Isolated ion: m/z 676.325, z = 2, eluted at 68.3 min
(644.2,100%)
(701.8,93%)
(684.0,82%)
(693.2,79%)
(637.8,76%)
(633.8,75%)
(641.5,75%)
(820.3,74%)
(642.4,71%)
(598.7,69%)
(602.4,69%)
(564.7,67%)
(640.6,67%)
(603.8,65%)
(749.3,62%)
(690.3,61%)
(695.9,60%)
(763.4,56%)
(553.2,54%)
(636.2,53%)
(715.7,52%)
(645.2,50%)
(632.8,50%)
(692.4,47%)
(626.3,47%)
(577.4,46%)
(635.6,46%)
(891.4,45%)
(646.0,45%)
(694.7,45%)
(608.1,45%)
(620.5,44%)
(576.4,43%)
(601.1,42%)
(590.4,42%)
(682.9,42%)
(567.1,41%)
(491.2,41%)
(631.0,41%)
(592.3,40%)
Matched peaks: y5 (491.2), y6 +E (620.5), y7 +E (749.3), y8 +A (820.3), y9 +A (891.4)
Proposed sequence: AEIFAAEEATSGR
Conf.: near certain, 99%
Runners-up: none
PTMs: none
Monoisotopic mass: 1350.6416 Da
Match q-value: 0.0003
Neutral mass: 1350.635 Da
Residues whose order the peaks leave open: A1-F4, A9-R13

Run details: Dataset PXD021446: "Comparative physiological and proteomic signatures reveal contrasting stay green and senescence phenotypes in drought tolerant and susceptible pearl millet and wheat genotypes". Species in the dataset: Triticum aestivum and [Pennisetum] glaucum subsp. monodii. SDS/phenol protein extraction, SDS-PAGE pre-fractionation, in-gel trypsin digestion; 1 µg peptides on EASY-Spray C18 50 cm column, 90 min gradient, nESI-MS/MS on LTQ Orbitrap Elite, top-20 CID data-dependent acquisition; NSAF label-free quantification. Sample conditions: extract: total protein, SDS-PAGE pre-fractionated, in-gel tryptic digest. The digestion used trypsin. The instrument in this experiment was LTQ Orbitrap Elite; ions were fragmented by CID. Low-resolution MS/MS; allow 0.5 m/z on fragment masses.